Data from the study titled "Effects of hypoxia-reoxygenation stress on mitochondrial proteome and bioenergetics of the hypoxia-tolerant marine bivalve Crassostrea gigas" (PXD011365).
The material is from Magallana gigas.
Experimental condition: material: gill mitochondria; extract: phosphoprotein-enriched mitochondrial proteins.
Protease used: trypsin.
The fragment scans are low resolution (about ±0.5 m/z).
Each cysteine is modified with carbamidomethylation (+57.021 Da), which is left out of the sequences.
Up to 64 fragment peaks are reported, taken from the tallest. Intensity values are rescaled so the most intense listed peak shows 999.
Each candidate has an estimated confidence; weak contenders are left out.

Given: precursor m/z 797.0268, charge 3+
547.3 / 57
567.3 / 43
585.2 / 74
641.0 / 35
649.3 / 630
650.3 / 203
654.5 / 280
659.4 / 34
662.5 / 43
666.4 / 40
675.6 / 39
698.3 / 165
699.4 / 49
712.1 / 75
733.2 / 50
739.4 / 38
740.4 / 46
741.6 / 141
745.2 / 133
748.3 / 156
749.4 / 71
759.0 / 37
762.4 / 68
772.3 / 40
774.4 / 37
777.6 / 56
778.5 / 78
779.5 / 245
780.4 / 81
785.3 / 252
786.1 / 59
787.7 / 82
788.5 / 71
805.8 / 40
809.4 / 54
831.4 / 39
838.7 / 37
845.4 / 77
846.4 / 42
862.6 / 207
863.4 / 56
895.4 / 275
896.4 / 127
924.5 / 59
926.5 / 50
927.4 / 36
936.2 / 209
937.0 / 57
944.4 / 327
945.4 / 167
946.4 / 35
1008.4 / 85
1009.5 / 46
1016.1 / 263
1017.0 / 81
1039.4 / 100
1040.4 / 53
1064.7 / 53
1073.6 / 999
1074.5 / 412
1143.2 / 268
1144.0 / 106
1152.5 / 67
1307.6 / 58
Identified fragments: 547.3 y4+ | 662.5 y5+ | 809.4 y6+ | 924.5 y7+ | 1039.4 y8+ | 1152.5 y9+ | 641.0 y10++ | 741.6 y12++ | 862.6 y14++ | 936.2 y15++ | 1016.1 y16++ | 1073.6 y17++ | 666.4 b5+ | 779.5 b6+ | 649.3 b5-NH3+ | 650.3 b5-NH3+ isotope | 780.4 b6+ isotope | 1040.4 y8+ isotope
Best candidate: NEDCFLENSKLDDFDWTIK
Probability correct: 0.99
Molecular formula: C105H153N25O37S; Calculated mass: 2388.0580 Da; Error: +0.2 ppm; Explained intensity: 44%; Cleavages seen: 13 of 18; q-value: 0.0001; Order not shown by the fragments: N1-E2, N8-S9, W16-K19